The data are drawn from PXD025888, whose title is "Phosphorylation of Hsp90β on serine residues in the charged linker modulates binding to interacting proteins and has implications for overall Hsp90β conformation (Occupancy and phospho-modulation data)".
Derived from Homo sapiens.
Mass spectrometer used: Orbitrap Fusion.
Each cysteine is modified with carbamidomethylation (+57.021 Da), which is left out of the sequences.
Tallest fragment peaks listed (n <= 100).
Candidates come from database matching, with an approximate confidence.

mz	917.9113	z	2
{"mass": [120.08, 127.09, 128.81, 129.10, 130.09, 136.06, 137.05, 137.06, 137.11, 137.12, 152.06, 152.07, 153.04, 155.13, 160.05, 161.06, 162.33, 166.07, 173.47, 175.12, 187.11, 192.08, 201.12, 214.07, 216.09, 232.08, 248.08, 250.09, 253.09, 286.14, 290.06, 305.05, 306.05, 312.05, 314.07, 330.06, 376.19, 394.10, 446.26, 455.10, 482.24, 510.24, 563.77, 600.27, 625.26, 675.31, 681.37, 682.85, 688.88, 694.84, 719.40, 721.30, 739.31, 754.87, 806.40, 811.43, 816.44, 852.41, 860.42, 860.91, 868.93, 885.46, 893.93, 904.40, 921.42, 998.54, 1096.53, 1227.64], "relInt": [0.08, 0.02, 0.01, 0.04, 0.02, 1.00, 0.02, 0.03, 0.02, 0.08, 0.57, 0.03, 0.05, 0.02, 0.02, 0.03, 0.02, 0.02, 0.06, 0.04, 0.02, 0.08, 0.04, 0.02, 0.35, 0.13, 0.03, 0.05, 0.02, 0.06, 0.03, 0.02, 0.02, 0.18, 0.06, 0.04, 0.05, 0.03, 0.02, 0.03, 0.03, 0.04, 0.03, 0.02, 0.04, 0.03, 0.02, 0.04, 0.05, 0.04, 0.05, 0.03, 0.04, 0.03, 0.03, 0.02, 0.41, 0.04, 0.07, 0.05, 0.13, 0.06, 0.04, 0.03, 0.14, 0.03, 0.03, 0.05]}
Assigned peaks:
- immonium F, 120.08
- y1, 175.12
- a2, 201.12
- b3, 286.14
- y3, 376.19
- a5, 482.24
- b5, 510.24
- b6, 625.26
- y12-H3PO4^2, 682.85
- b7-H2O, 721.30
- b7, 739.31
- y14-H3PO4^2, 754.87
- y15-H3PO4^2, 811.43
- y7, 816.44
- prec-H3PO4^2, 868.93
- y8-H3PO4, 885.46
- b9-H3PO4, 921.42
- y9, 1096.53
- y11-H3PO4, 1227.64
Likeliest peptide: DLGSHDNLS(+79.97)PPFVNSR
Conf.: very strong
PTMs: phosphorylation on S9; Formula: C75H116N23O29P; Mass error: +1.8 ppm; Backbone bonds with an ion: 7 of 15; Protein: Transcription factor 4 (TCF4, P15884); Location: 84-99; Observed mass: 1833.808 Da; Residues the ladder does not order: D1-G3, S4-H5, L8-S9, P10-V13, N14-S15